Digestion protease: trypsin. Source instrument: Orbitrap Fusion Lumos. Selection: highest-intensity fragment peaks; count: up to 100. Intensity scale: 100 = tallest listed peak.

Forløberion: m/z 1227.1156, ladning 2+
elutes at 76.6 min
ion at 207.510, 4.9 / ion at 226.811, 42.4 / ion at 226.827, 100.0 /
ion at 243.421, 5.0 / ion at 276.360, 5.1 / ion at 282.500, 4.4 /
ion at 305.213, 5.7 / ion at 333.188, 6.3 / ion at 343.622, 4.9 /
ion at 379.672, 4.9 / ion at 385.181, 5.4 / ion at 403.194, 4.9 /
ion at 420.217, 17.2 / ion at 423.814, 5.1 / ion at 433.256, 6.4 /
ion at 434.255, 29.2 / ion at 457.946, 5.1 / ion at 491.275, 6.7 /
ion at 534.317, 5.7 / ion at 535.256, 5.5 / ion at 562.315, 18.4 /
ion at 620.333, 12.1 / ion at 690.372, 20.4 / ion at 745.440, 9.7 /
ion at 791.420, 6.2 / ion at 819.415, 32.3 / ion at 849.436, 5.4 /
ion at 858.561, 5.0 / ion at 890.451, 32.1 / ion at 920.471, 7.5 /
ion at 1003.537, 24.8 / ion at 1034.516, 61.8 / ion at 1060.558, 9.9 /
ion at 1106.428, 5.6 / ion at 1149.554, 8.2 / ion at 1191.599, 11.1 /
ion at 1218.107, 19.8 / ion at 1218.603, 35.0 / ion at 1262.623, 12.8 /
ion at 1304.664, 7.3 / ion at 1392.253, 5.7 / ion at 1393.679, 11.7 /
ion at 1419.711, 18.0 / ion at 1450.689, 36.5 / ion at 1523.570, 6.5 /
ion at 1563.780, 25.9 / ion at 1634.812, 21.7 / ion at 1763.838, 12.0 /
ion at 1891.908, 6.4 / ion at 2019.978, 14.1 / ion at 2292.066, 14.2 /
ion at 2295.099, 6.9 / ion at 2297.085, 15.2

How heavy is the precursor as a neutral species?
Applying (m/z − 1.00728) × 2 yields 2452.217 Da.

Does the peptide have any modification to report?
Yes, it is modified: a TMTpro tag on the N-terminus.

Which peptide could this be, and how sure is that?
(tmtpro)-EGAQEALGMLDNAQTSISGTR - confident

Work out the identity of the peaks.
cleaved tag (305.213) | y(3) (333.188) | y(4)-NH3 (403.194) | y(4) (420.217) | b(1) (434.255) | b(2) (491.275) | a(3) (534.317) | b(3) (562.315) | y(6) (620.333) | b(4) (690.372) | a(5) (791.420) | b(5) (819.415) | y(8) (849.436) | b(6) (890.451) | y(9) (920.471) | b(7) (1003.537) | y(10) (1034.516) | b(8) (1060.558) | y(11) (1149.554) | b(9) (1191.599) | precursor-H2O++ (1218.107) | precursor-NH3++ (1218.603) | y(12) (1262.623) | b(10) (1304.664) | y(13) (1393.679) | b(11) (1419.711) | y(14) (1450.689) | y(15) (1563.780) | y(16) (1634.812) | y(17) (1763.838) | y(18) (1891.908) | y(20) (2019.978)

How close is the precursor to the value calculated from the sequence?
Calculated m/z 1227.1167 implies an error of -0.9 ppm.